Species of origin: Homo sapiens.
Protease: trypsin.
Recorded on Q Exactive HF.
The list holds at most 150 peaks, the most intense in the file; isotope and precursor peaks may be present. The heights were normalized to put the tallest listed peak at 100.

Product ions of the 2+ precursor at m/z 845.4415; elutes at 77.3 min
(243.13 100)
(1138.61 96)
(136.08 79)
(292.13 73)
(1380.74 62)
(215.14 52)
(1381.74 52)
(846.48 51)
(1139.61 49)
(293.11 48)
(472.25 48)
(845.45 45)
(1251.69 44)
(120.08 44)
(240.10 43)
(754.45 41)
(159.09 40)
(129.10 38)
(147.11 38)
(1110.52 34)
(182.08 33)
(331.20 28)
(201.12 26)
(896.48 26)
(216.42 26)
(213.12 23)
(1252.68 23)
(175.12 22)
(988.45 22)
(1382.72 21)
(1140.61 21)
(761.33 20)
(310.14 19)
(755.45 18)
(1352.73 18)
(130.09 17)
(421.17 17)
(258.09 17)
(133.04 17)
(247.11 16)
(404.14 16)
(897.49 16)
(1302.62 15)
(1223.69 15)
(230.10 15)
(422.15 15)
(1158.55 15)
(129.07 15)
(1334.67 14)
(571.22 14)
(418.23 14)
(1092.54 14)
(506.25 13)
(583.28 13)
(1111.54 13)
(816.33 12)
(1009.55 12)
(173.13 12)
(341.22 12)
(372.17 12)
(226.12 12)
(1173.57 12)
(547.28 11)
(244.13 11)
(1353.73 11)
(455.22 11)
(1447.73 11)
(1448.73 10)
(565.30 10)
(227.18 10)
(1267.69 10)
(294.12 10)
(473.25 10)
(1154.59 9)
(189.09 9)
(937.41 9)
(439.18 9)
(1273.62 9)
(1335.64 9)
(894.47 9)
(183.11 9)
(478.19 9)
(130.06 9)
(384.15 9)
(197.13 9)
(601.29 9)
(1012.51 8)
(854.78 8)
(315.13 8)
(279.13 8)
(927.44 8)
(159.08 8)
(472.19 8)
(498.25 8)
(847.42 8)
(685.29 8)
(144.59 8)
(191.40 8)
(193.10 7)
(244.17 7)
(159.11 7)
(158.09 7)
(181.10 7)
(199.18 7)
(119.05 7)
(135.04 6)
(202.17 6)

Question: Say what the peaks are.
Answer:
- 182.08: y1 +Y
- 310.14: y2 +Q
- 439.18: y3 +E
- 1092.54: y9
- 1334.67: y11 +EL
- 1447.73: y12 +L
- 243.13: b2 +LE
- 754.45: b6
- 1009.55: b9 +PTG
- 1138.61: b10 +E
- 1251.69: b11 +I
- 1380.74: b12 +E
- 292.13: y2-H2O
- 293.11: y2-NH3
- 421.17: y3-H2O
- 422.15: y3-NH3
- 215.14: a2
- 1223.69: a11
- 136.08: immonium Y
- 294.12: y2-NH3 iso1
- 755.45: b6 iso1
- 1139.61: b10 iso1
- 1140.61: b10 iso2
- 1381.74: b12 iso1
- 1448.73: y12 iso1

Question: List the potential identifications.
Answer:
1. LELELRPTGEIEQY (confidence 99%)

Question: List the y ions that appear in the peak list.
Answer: y1, y2, y3, y9, y11 and y12.

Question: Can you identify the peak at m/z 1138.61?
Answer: The peak at m/z 1138.61 is assigned to b10, which represents the first 10 residues (LELELRPTGE), charge 1+.